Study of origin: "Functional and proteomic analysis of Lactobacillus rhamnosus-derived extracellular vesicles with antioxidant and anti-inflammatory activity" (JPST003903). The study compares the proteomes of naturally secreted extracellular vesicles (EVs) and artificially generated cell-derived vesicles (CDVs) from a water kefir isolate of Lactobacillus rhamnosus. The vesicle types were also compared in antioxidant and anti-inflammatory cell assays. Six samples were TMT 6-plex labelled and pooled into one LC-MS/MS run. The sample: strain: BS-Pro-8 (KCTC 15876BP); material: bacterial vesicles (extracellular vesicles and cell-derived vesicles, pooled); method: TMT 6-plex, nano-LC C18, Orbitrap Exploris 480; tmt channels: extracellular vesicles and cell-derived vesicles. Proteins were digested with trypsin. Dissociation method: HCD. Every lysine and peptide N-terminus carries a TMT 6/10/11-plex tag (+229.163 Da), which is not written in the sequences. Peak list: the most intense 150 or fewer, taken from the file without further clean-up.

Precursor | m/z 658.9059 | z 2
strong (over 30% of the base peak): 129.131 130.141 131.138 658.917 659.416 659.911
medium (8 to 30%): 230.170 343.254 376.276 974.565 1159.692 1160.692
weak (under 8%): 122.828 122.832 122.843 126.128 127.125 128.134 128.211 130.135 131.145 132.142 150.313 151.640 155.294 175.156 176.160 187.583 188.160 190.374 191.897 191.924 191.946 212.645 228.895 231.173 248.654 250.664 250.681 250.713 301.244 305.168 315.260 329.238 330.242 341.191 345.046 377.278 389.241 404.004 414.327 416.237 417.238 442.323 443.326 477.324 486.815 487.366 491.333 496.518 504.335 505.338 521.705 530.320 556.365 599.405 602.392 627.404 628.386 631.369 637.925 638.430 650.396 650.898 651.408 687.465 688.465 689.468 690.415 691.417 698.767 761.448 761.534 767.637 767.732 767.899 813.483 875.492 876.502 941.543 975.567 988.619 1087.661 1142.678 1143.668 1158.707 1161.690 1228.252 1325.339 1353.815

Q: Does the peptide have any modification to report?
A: No, there is none to report.

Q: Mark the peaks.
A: y1 +K at 376.276, y2 +Q at 504.335, y3 +W at 690.415, y4 +A at 761.448, y5 +N at 875.492, y6 +V at 974.565, b1 +I at 343.254, b2 +V at 442.323, b3 +N at 556.365, b4 +A at 627.404, b5 +W at 813.483, b6 +Q at 941.543, a1 at 315.260, a2 at 414.327, a4 at 599.405, prec-17(2+) at 650.396, intact tag at 230.170, reporter ion at 126.128, reporter ion at 127.125, reporter ion at 128.134, reporter ion at 129.131, reporter ion at 130.135, reporter ion at 130.141, reporter ion at 131.138, reporter ion at 131.145, reporter ion iso1 at 132.142, intact tag iso1 at 231.173, y1 iso1 at 377.278, b2 iso1 at 443.326, y2 iso1 at 505.338, prec-17(2+) iso1 at 650.898, y3 iso1 at 691.417, y5 iso1 at 876.502, y6 iso1 at 975.567

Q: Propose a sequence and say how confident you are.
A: IVNAWQK, 0.99

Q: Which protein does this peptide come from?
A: P-type Ca(2+) transporter (CYJ91_00180, A0AAP8J2M4), residues 602 to 608; it is shared, with other genes numbering 3.

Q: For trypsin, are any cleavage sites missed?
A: No site was missed.

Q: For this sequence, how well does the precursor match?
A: Expected m/z 658.9082; deviation -3.5 ppm.

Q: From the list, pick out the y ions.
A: y1, y2, y3, y4, y5 and y6.